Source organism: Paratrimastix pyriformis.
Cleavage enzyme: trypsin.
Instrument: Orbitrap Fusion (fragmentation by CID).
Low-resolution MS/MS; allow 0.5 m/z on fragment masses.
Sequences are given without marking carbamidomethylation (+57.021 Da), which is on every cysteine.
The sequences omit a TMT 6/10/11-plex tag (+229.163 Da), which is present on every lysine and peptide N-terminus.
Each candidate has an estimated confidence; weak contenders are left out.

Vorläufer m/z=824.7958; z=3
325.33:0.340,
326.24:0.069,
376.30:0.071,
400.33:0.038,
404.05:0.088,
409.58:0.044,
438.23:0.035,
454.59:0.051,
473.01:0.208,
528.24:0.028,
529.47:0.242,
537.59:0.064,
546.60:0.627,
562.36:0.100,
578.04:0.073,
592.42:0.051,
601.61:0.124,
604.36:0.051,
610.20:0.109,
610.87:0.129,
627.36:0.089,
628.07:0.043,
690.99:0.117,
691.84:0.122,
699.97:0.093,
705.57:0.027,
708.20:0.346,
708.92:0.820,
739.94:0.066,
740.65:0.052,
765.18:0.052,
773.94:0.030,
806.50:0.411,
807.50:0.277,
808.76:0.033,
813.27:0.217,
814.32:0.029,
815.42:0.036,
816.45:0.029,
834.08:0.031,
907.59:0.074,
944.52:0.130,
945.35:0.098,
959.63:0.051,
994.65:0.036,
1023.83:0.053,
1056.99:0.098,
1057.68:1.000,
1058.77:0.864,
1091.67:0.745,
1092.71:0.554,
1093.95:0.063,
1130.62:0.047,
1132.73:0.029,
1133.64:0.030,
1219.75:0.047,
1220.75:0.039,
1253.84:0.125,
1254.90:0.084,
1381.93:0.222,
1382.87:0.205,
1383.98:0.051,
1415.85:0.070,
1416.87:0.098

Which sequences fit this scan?
GIFGPNELPVQPSTPFWK (confidence 99%)

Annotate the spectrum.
{"376.30": "y_1", "400.33": "b_2", "404.05": "y_4²⁺", "473.01": "b_7²⁺", "529.47": "b_3-H2O or b_8²⁺", "546.60": "y_7²⁺", "562.36": "y_2", "578.04": "b_9²⁺", "604.36": "b_4", "627.36": "b_10²⁺", "691.84": "b_11²⁺", "708.20": "y_10²⁺", "739.94": "b_12²⁺", "765.18": "y_11²⁺", "806.50": "y_4", "807.50": "y_4 isotope", "815.42": "b_6", "834.08": "b_14²⁺", "907.59": "y_5", "944.52": "b_7", "945.35": "b_7 isotope", "994.65": "y_6", "1057.68": "b_8", "1091.67": "y_7", "1092.71": "y_7 isotope", "1219.75": "y_8", "1220.75": "y_8 isotope", "1253.84": "b_10", "1254.90": "b_10 isotope", "1381.93": "b_11", "1382.87": "b_11 isotope", "1415.85": "y_10"}

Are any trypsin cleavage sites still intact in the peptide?
No, none.